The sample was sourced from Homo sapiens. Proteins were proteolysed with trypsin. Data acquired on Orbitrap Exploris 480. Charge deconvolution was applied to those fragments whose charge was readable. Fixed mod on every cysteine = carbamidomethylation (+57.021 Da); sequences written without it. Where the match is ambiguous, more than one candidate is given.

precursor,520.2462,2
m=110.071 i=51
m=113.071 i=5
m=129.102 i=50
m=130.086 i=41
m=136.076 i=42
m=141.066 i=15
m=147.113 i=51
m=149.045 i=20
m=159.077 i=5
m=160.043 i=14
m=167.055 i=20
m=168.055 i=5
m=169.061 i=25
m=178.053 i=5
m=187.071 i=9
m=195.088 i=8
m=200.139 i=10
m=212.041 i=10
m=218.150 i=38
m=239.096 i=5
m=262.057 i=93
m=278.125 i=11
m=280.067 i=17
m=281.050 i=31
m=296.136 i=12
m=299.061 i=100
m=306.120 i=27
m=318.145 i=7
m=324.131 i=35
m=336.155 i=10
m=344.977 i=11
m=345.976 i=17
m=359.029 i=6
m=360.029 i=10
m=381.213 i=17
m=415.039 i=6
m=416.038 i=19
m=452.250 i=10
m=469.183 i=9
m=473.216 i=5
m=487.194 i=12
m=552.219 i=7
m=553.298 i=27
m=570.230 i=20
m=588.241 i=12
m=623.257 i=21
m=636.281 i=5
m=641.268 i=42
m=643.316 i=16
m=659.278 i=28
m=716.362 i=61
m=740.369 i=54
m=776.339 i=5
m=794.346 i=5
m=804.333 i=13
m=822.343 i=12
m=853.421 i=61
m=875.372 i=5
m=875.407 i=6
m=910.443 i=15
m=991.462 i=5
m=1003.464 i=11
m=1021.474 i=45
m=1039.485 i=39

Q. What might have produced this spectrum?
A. [+42.0106]-SGHYTAYAK
Confidence in the match: very likely
Competing matches: none

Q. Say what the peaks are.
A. 853.421 is y7+; 716.362 is y6+; 110.071 is H immonium; 147.113 is y1+; 129.102 is y1-H2O+; 641.268 is b6-H2O+; 136.076 is Y immonium; 130.086 is y1-NH3+; 1039.485 is precursor+; 218.150 is y2+; 324.131 is b3+; 659.278 is b6+; 553.298 is y5+; 306.120 is b3-H2O+; 169.061 is b2-H2O+; 570.230 is b5-H2O+; 381.213 is y3+; 910.443 is y8+; 804.333 is b7-H2O+; 588.241 is b5+; 822.343 is b7+; 296.136 is a3+; 487.194 is b4+; 336.155 is internal YTA; 452.250 is y4+; 200.139 is y2-H2O+; 469.183 is b4-H2O+; 187.071 is b2+; 195.088 is internal GH; 318.145 is internal YTA-H2O; 159.077 is a2+; 794.346 is a7+; 473.216 is internal HYTA; 875.372 is b8-H2O+

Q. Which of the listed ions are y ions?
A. y1, y2, y3, y4, y5, y6, y7 and y8.

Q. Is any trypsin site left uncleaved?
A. Count: 0.